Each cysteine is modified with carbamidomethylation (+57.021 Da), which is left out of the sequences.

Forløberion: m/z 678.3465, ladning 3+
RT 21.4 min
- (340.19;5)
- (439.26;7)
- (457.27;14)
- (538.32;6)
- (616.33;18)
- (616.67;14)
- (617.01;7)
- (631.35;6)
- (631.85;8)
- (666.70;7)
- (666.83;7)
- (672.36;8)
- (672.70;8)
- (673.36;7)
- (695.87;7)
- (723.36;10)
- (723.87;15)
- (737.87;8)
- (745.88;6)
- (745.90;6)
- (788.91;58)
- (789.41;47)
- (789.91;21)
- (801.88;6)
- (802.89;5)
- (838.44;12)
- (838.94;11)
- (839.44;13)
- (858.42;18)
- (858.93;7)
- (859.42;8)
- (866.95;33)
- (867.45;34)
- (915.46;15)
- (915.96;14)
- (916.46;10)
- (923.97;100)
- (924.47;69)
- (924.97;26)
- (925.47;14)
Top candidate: SVNGVSVEGEHHEKAVELL
Chance of being right: 99%
Also possible: none
Chemical formula: C87H141N25O31 | Theoretical neutral mass: 2032.0225 Da | Mass error: -2.4 ppm | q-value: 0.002 | Measured neutral mass: 2032.018 Da
Peak annotations:
340.19 b4-H2O
439.26 b5-H2O
457.27 b5
538.32 y9(2+)
617.01 b12(2+)
631.35 y11(2+)
695.87 y12(2+)
788.91 y14(2+)
838.44 y15(2+)
866.95 y16(2+)
923.97 y17(2+)

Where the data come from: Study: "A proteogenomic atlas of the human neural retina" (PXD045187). Taxon: Homo sapiens. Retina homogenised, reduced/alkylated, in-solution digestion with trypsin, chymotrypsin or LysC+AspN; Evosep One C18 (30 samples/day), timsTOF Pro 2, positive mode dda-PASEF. The sample: material: neural retina; clinical group: healthy (no visual impairment). Digestion: chymotrypsin. Mass spectrometer: timsTOF Pro 2. Fragment masses are of low resolution, good to about 0.5 m/z.